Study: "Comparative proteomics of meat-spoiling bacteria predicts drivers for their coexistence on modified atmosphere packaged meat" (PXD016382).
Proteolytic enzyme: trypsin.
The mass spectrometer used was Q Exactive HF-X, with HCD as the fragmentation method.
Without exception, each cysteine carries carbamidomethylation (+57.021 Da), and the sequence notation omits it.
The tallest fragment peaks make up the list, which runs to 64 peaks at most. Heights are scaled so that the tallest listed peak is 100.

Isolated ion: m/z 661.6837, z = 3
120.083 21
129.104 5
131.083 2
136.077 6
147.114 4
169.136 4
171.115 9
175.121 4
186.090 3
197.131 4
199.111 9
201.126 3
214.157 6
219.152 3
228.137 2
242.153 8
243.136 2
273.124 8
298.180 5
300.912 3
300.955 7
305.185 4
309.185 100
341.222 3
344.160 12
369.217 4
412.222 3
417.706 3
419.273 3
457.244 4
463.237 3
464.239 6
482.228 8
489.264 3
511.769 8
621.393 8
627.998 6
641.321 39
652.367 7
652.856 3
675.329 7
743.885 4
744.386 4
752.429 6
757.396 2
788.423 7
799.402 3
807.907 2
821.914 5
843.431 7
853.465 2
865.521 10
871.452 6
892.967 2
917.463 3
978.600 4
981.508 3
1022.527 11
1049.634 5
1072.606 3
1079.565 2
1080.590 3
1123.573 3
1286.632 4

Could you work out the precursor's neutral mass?
1982.029 Da. Working: subtract the proton mass 1.00728 from the m/z, then multiply by 3.

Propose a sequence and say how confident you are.
* TPVAQTVYTPHLGEWQR	99%

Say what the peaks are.
136.077,imm Y
171.115,a2
175.121,y1
199.111,b2
298.180,b3
341.222,a4
369.217,b4
463.237,y7^2+
489.264,y3
511.769,y8^2+
627.998,y16^3+
675.329,y5
743.885,y12^2+
744.386,y12^2+ isotope
788.423,y6
799.402,y13-NH3^2+
807.907,y13^2+
843.431,y14^2+
892.967,y15^2+
1022.527,y8
1123.573,y9
1286.632,y10